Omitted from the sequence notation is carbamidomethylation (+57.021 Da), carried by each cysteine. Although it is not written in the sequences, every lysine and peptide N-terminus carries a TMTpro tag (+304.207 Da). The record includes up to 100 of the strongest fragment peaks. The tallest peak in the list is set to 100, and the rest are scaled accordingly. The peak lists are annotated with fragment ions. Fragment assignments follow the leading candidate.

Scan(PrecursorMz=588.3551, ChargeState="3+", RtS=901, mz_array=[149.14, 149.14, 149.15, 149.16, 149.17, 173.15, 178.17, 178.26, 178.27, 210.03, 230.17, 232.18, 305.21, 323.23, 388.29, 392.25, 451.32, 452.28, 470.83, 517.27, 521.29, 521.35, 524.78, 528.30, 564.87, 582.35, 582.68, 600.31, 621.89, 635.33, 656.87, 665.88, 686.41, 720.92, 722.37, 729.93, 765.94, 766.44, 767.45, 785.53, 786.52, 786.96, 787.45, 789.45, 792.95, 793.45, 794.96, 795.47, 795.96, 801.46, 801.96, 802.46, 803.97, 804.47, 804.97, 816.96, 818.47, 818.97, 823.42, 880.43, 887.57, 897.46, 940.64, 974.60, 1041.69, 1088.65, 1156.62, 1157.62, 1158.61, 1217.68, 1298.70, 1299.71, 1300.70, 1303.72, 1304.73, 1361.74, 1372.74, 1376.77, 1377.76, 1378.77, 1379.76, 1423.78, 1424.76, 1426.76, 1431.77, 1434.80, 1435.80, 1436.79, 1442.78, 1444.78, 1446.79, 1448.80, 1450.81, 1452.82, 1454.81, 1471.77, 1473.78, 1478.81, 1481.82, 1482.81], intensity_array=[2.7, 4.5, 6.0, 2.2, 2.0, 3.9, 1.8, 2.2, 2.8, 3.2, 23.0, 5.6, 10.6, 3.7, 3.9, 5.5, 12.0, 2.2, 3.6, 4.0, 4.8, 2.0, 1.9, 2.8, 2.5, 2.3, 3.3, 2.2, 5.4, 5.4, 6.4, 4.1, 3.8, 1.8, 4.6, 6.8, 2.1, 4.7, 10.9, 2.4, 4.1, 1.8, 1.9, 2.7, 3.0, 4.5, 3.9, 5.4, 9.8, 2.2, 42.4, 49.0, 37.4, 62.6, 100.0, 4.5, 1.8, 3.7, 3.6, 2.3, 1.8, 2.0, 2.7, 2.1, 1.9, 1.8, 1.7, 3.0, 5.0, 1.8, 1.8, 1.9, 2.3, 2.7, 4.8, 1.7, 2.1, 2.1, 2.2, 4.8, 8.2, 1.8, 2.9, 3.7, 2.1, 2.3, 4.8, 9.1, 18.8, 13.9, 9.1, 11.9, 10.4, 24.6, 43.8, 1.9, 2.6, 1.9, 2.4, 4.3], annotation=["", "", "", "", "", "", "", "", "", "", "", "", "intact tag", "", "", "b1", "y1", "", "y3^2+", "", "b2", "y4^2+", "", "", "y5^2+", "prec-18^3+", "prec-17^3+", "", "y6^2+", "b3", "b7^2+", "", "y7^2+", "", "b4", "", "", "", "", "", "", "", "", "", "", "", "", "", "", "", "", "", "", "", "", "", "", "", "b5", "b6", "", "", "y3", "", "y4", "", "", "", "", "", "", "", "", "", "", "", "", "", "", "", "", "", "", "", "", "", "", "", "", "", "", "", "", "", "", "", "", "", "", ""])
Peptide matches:
1) SENSTGKK	probable
Chemical formula: C57[13C]21H134N14[15N]6O24
Calculated mass: 1762.0406 Da
Error: +1.6 ppm
Explained intensity: 11%
Cleavages seen: 7 of 7
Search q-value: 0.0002
Species: Mus musculus
Measured neutral mass: 1762.043 Da
Order taken from the database: none

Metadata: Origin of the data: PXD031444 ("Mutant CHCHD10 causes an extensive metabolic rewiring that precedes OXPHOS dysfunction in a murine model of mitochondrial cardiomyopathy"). Material from Mus musculus was analysed. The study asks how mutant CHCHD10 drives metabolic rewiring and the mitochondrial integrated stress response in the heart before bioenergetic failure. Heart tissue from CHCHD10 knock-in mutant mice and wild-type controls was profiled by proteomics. Sample conditions: material: heart. enzyme=trypsin. The spectra come from Orbitrap Fusion Lumos, and fragmentation was by HCD.